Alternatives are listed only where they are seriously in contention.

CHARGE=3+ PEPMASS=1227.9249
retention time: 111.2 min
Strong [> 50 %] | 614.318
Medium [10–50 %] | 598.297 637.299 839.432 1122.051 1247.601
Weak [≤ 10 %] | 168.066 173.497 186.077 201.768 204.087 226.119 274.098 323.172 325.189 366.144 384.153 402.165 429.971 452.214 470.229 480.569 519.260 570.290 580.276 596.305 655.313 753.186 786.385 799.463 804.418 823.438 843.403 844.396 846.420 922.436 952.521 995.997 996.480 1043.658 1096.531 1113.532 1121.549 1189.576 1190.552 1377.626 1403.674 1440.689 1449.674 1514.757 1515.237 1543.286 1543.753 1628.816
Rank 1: TGDAGPVGPP(ox)GP(ox)PGPPGPPGPPSGGFDFSFLPQP(ox)PQEK
Probability: 0.15
Other candidates: TGDAGPVGP(ox)PGPP(ox)GPPGPPGPPSGGFDFSFLPQP(ox)PQEK, 0.15; TGDAGPVGP(ox)PGPPGPP(ox)GPPGPPSGGFDFSFLPQP(ox)PQEK, 0.05
The doubt is over which residue is modified.
Precursor neutral mass: 3680.753 Da
Peak labels, assuming the first: 614.318 [y5] | 839.432 [y7] | 952.521 [y8] | 995.997 [y18²⁺] | 1121.549 [y21²⁺] | 402.165 [b5] | 598.297 [b7] | 655.313 [b8] | 922.436 [b11] | 1440.689 [b17] | 596.305 [y5-H2O] | 846.420 [y15-H2O²⁺] | 1189.576 [y23-H2O²⁺] | 384.153 [b5-H2O] | 580.276 [b7-H2O] | 637.299 [b8-H2O] | 570.290 [a7] | 226.119 [internal PQ] | 325.189 [internal AGPV] | 519.260 [internal P(ox)PGPPG] | 1122.051 [y21²⁺ M+1]

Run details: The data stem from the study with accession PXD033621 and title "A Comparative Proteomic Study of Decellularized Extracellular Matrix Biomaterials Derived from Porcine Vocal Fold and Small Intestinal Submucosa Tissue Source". The material is from Sus scrofa. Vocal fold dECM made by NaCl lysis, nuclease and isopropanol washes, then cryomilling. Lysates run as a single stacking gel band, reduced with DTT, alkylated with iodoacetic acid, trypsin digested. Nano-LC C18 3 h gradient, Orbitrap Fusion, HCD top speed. Sample details: material: vocal fold; treatment: decellularized. Digestion of the proteins employed trypsin. Recorded on Orbitrap Fusion.